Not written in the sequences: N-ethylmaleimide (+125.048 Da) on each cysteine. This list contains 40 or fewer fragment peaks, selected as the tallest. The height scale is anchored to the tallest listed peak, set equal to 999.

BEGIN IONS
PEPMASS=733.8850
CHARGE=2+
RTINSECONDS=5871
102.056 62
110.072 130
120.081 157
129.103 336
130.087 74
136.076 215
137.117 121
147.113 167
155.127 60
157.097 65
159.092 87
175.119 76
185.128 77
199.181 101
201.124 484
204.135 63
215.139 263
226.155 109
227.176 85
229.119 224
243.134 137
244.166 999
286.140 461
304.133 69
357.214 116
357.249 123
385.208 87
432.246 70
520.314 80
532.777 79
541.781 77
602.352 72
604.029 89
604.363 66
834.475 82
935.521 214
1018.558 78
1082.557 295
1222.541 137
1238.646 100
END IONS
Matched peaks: 147.113 y1 +K | 244.166 y2 +P | 357.249 y3 +I | 520.314 y4 +Y | 834.475 y7 +NSI | 935.521 y8 +T | 1082.557 y9 +M[Oxidation] | 541.781 y9++ | 1238.646 y11 +GV | 229.119 b2 +DI | 286.140 b3 +G | 385.208 b4 +V | 129.103 y1-H2O | 130.087 y1-NH3 | 226.155 y2-H2O | 1018.558 y9-CH4SO | 532.777 y9-H2O++ | 201.124 a2 | 357.214 a4 | 157.097 int GV | 304.133 int GVM[Oxidation] | 136.076 immonium Y
Best match: DIGVM[Oxidation]TNSIYIPK
ID confidence: confident, 99%
PTMs: oxidation on M5
Theoretical neutral mass: 1465.7487 Da
Precursor mass error: +4.6 ppm
Bond coverage: 9 of 12
From protein: V-type proton ATPase catalytic subunit A isoform 1 (Vha68-1, P48602)
Protein positions: 106-118
Species: Drosophila melanogaster
Neutral mass: 1465.755 Da

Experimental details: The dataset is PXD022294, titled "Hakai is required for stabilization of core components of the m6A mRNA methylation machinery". Species of origin: Drosophila melanogaster. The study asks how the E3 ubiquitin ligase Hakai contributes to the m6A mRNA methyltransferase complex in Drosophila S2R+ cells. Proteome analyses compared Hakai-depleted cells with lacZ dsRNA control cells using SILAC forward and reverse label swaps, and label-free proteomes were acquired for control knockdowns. Recorded for this sample: strain: S2R+; material: cells; silac mix: Hakai knockdown (heavy) vs lacZ control knockdown (light), forward. Digest: trypsin. Tandem mass spectra were obtained on Q Exactive Plus by means of HCD fragmentation.